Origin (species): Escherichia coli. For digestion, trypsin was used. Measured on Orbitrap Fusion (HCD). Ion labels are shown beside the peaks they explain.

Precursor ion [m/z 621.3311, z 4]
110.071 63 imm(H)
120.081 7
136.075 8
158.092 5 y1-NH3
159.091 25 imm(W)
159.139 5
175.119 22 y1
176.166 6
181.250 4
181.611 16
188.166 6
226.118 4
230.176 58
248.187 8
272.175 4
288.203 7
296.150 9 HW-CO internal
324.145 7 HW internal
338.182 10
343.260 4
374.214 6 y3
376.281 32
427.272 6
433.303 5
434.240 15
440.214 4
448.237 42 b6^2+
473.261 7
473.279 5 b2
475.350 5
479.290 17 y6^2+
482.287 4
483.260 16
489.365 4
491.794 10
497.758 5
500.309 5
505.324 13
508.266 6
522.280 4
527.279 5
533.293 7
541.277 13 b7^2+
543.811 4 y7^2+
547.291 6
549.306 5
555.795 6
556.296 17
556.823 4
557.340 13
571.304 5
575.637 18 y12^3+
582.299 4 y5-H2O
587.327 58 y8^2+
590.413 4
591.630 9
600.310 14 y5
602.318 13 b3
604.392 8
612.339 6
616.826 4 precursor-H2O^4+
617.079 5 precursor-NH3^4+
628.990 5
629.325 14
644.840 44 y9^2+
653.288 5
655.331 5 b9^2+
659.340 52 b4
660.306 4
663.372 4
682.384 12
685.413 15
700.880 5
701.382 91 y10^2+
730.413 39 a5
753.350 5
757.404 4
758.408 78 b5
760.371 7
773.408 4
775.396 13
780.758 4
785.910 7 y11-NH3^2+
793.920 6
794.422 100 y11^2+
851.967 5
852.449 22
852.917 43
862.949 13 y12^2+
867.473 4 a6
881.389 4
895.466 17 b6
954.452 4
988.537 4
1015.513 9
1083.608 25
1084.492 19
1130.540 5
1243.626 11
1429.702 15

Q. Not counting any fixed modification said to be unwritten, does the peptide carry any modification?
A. Yes. Mods: a TMT 6/10/11-plex tag on the N-terminus and a TMT 6/10/11-plex tag on K12.

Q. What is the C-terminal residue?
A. Arginine (R)

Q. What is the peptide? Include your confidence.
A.
1) [+229.1629]-GWEGVHWLDSEK[+229.1629]PEQAR (prob. 99%)

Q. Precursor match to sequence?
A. Expected m/z 621.3274; deviation +5.9 ppm.

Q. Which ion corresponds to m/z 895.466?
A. You are looking at b6 at m/z 895.466, which corresponds to the first 6 residues (GWEGVH), charge 1+.

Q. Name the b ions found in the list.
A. b2, b3, b4, b5, b6, b7 and b9.

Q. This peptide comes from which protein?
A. tRNA dimethylallyltransferase (miaA, Q8XDN3), residues 288 to 304.